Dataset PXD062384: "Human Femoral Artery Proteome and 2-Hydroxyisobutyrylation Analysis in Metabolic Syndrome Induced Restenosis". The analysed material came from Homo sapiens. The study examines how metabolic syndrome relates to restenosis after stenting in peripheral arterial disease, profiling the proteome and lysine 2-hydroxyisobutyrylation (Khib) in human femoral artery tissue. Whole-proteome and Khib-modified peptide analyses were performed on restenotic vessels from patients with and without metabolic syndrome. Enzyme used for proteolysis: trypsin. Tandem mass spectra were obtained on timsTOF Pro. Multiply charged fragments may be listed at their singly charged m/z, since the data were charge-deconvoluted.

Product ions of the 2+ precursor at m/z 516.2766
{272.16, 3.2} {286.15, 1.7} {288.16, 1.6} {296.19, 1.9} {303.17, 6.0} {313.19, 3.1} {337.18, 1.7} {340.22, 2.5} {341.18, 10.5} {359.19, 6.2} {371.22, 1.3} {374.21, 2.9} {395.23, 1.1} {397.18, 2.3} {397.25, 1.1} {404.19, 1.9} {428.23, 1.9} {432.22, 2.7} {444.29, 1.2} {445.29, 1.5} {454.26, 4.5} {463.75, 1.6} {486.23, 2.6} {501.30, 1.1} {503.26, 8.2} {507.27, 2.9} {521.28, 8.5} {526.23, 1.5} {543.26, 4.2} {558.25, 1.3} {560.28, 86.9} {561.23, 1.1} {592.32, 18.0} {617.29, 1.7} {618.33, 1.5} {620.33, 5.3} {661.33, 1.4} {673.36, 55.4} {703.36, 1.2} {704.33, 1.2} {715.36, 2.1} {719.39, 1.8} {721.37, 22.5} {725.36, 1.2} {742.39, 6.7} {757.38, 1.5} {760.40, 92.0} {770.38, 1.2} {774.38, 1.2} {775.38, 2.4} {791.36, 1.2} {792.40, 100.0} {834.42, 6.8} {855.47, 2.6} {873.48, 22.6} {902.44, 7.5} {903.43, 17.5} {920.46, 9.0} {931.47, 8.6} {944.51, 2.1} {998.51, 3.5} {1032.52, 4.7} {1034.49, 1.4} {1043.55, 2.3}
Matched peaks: 303.17 [y2]; 432.22 [y3]; 503.26 [y4]; 560.28 [y5]; 673.36 [y6]; 337.18 [y6++]; 760.40 [y7]; 873.48 [y8]; 944.51 [y9]; 272.16 [b3]; 359.19 [b4]; 286.15 [y2-NH3]; 486.23 [y4-NH3]; 742.39 [y7-H2O]; 855.47 [y8-H2O]; 428.23 [y8-H2O++]; 463.75 [y9-H2O++]; 341.18 [b4-H2O]; 454.26 [b5-H2O]; 507.27 [p-H2O++]
Match: SALSLGAEQR (confident, 99%)
Mods: none
Formula: C42H74N14O16
Bond coverage: 8 of 9
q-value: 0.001
Neutral mass: 1030.539 Da
Stretches of unproven order: Q9-R10